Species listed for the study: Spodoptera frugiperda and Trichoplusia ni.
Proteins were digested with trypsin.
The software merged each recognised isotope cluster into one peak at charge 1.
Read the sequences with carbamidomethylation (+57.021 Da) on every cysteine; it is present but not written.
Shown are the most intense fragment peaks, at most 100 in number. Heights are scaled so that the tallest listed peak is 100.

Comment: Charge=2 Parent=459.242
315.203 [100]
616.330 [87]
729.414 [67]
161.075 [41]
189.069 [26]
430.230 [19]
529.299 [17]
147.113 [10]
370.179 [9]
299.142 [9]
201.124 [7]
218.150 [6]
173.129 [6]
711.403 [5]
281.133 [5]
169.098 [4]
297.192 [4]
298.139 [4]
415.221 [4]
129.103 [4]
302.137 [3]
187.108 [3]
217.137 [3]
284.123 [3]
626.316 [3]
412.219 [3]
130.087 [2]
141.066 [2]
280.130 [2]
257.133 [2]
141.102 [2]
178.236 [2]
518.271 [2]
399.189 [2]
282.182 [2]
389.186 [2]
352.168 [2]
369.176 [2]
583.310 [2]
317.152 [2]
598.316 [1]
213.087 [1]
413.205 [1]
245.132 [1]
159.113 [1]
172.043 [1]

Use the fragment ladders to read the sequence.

Precursor m/z 459.242 at 2+ works out to 916.469 Da neutral mass.

y series, read from the C-terminus, starting from water plus a proton (19.018):
y1 147.113: +128.095 = K
y2 218.150: +71.037 = A
y3 315.203: +97.053 = P
y4 430.230: +115.027 = D
y5 529.299: +99.069 = V
y6 616.330: +87.031 = S
y7 729.414: +113.084 = L/I
MH+ minus the last y ion: 188.06 = perhaps G + M, or S + T (order unknown)

b fragments, read from the N-terminus, starting with one proton (1.007):
b2 189.069: +188.062 = perhaps G + M, or S + T (order unknown)
b4 389.186: +200.117 = perhaps L/I + S, or T + V (order unknown)

That gives <gap 188.062>LSVDPAK; these steps do not settle the rest. Leu and Ile weigh the same, so both are written L.

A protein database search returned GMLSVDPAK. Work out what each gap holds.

188.062 = GM (calculated 188.062)
Whole peptide: calculated 916.469 Da, measured 916.469.

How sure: almost certain, 99%
Fragment ions: 315.203 -> y3, 616.330 -> y6, 729.414 -> y7, 161.075 -> a2, 189.069 -> b2, 430.230 -> y4, 529.299 -> y5, 147.113 -> y1, 201.124 -> y2-NH3, 218.150 -> y2, 711.403 -> y7-H2O, 169.098 -> internal PA, 297.192 -> y3-H2O, 415.221 -> internal LSVD, 129.103 -> y1-H2O, 302.137 -> internal SVD, 187.108 -> internal SV, 217.137 -> internal ML-CO, 284.123 -> internal DPA, 412.219 -> y4-H2O, 130.087 -> y1-NH3, 141.102 -> internal PA-CO, 399.189 -> internal SVDP, 389.186 -> b4, 598.316 -> y6-H2O, 213.087 -> internal DP, 413.205 -> y4-NH3, 245.132 -> internal ML, 159.113 -> internal SV-CO